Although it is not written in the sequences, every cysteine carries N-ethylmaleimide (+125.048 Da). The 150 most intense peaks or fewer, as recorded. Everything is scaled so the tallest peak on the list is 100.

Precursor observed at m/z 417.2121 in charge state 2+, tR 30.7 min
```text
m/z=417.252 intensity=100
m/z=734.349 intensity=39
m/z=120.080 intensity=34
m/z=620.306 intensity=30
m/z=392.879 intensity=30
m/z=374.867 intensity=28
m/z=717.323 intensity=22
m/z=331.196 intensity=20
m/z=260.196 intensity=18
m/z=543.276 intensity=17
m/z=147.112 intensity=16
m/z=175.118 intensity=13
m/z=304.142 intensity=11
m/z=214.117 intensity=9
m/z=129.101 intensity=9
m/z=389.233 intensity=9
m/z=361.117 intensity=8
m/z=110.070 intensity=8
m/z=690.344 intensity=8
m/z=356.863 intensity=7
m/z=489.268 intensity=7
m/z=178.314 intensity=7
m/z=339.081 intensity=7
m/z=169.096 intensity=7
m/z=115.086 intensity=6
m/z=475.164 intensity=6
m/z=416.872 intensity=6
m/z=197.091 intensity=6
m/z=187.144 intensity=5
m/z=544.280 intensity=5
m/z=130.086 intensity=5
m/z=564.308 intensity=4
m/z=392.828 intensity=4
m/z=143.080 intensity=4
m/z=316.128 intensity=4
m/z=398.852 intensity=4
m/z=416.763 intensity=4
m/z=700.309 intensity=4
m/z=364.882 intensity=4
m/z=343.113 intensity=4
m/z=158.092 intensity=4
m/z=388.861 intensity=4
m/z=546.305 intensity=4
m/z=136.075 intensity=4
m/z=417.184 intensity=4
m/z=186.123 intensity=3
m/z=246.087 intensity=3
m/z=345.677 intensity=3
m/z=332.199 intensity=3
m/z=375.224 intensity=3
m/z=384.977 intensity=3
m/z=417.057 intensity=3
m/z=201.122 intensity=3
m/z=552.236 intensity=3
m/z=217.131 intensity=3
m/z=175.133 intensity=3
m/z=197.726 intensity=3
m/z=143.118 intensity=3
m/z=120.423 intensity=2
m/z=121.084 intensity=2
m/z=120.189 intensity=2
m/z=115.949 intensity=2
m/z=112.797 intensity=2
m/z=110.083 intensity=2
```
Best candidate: VNMNDLK
Confidence: 0.99
PTMs: none
Calculated monoisotopic mass: 832.4113 Da
Share of listed intensity explained: 29%
Measured neutral mass: 832.410 Da
Matched peaks:
m/z 147.112: y_1
m/z 260.196: y_2
m/z 375.224: y_3
m/z 489.268: y_4
m/z 620.306: y_5
m/z 734.349: y_6
m/z 214.117: b_2
m/z 129.101: y_1-H2O
m/z 130.086: y_1-NH3
m/z 717.323: y_6-NH3
m/z 197.091: b_2-NH3
m/z 186.123: a_2
m/z 361.117: MND internal

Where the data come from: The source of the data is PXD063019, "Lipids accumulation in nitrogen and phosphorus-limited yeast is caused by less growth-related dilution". The study covers Yarrowia lipolytica and Rhodotorula toruloides. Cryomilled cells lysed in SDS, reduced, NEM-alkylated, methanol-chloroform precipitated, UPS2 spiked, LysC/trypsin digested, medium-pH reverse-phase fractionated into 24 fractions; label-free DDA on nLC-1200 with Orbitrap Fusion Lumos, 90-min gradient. The protease used was trypsin. Fragmentation was done with HCD.